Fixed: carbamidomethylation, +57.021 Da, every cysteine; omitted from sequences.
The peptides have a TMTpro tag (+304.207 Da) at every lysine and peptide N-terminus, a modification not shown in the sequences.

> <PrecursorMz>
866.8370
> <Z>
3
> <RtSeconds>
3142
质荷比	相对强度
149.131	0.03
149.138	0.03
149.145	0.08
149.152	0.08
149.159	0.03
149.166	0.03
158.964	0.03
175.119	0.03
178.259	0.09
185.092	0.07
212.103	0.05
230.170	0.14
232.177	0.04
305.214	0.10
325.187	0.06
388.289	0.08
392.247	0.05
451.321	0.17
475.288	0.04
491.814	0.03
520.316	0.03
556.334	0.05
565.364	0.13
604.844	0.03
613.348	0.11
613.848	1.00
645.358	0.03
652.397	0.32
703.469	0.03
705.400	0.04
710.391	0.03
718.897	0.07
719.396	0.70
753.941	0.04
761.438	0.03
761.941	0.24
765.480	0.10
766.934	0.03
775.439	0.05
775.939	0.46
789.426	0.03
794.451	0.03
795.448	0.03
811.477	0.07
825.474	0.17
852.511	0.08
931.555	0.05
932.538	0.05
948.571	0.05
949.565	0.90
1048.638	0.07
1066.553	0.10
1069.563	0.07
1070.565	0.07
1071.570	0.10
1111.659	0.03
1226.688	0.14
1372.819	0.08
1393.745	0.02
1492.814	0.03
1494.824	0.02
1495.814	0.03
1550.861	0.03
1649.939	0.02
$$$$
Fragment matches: 185.092 is int PS | 212.103 is int PN | 305.214 is cleaved tag | 325.187 is int PNL | 392.247 is b1+ | 451.321 is y1+ | 475.288 is y6++ | 491.814 is b4++ | 556.334 is b5++ | 565.364 is y2+ | 604.844 is b6-H2O++ | 613.848 is b6++ | 652.397 is y3+ | 710.391 is b8-H2O++ | 719.396 is b8++ | 765.480 is y4+ | 766.934 is b9-H2O++ | 775.939 is b9++ | 825.474 is b10++ | 852.511 is y5+ | 931.555 is y6-H2O+ | 932.538 is y6-NH3+ | 949.565 is y6+ | 1048.638 is y7+ | 1111.659 is b5+ | 1226.688 is b6+ | 1372.819 is y10+ | 1550.861 is b9+ | 1649.939 is b10+
Ranked matches:
  SGTKEDPNLVPSISNK (99%)
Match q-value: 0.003 | Cleavage: one end was not made by the enzyme | Order not shown by the fragments: G2-K4, P7-N8

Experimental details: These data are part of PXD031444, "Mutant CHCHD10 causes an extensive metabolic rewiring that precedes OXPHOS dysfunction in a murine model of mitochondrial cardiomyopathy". The sample comes from Mus musculus. Sample conditions: material: heart. The proteins were cleaved with trypsin. The spectra come from Orbitrap Fusion Lumos, and fragmentation was by HCD.